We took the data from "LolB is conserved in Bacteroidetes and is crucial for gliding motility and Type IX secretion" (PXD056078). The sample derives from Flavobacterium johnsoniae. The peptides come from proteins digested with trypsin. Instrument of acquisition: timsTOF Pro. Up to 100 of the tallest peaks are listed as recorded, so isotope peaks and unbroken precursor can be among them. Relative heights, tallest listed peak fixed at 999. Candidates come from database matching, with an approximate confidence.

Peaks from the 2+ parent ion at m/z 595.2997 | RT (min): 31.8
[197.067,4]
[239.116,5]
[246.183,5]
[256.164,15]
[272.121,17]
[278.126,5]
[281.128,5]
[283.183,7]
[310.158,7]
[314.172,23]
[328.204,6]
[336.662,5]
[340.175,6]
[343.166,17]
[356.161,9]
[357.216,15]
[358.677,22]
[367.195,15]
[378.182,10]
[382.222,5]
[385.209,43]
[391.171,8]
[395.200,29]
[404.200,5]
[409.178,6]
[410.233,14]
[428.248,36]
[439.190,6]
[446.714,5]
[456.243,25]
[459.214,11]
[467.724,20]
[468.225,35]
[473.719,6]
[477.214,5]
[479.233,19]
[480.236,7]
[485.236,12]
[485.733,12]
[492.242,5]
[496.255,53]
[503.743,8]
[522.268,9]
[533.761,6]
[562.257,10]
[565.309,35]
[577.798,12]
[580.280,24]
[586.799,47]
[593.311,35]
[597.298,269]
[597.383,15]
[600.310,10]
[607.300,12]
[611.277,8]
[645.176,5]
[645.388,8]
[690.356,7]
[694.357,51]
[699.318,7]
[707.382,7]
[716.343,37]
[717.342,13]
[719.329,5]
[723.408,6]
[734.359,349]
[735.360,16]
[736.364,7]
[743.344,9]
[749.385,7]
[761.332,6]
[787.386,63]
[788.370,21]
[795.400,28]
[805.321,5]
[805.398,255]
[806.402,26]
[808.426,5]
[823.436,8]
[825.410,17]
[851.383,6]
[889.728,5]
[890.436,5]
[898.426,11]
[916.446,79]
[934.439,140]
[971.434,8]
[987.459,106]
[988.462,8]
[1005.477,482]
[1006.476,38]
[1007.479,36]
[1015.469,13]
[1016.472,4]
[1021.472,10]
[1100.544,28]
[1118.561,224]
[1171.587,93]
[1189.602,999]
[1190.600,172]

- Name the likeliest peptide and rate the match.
  - ALAEAHTTYGR: very strong

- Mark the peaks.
  int(HT)	239.116
b3	256.164
int(LAE)	314.172
a4	357.216
y6-H2O^2+	358.677
b4-H2O	367.195
y3-NH3	378.182
b4	385.209
y3	395.200
a5	428.248
b5	456.243
y8-NH3^2+	459.214
y8^2+	467.724
y4-NH3	479.233
y4-NH3 M+1	480.236
y4	496.255
a6	565.309
y5-NH3	580.280
prec-NH3^2+	586.799
b6	593.311
y5	597.298
b7	694.357
y6-H2O	716.343
y6-H2O M+1	717.342
y6	734.359
y6 M+1	735.360
y6 M+2	736.364
y7-H2O	787.386
y7-NH3	788.370
b8	795.400
y7	805.398
y7 M+1	806.402
y8	934.439
y9-H2O	987.459
y9-H2O M+1	988.462
y9	1005.477
y9 M+1	1006.476
y9 M+2	1007.479
b10	1015.469
b10 M+1	1016.472
y10-H2O	1100.544
y10	1118.561
prec	1189.602
prec M+1	1190.600

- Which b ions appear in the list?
  b3, b4, b5, b6, b7, b8 and b10.